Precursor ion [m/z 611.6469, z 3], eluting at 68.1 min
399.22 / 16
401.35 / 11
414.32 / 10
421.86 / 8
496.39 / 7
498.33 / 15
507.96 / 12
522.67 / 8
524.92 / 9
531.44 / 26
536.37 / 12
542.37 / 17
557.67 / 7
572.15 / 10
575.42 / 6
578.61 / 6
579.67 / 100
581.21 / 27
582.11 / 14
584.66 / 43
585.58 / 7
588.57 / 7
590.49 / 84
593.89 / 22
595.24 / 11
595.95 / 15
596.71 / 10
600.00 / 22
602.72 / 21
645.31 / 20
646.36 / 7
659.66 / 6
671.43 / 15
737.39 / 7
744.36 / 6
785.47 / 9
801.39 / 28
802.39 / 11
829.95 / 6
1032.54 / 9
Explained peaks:
| m/z | ion |
|---|---|
| 399.22 | y(3) |
| 498.33 | y(4) |
| 645.31 | y(5) |
| 744.36 | y(6) |
| 801.39 | y(7) |
| 401.35 | y(7)^2+ |
| 496.39 | y(8)^2+ |
| 524.92 | y(9)^2+ |
| 414.32 | b(2) |
| 542.37 | b(3) |
| 671.43 | b(4) |
| 785.47 | b(5) |
| 421.86 | b(6)^2+ |
| 1032.54 | b(7) |
| 829.95 | b(13)^2+ |
| 507.96 | b(7)-H2O^2+ |
| 536.37 | b(8)-H2O^2+ |
| 802.39 | y(7) 13C |
Assignment: (tmt)-LAQENGW(kyn)GVM(ox)VSHR (90%)
Elemental formula: C75[13C]4H126N23[15N]O24S; Error: -0.7 ppm; Explained intensity: 32%; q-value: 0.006; From protein: Gamma-enolase (Eno2, P17183); Position in protein: 359-372; Precursor neutral mass: 1831.919 Da; Order not fixed by the main ion series: L1-A2, S12-H13

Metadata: The specimen is from Mus musculus. Protease for the digest: trypsin. Instrument: Orbitrap Fusion Lumos (fragmentation by CID). Fragment tolerance: 0.5 m/z.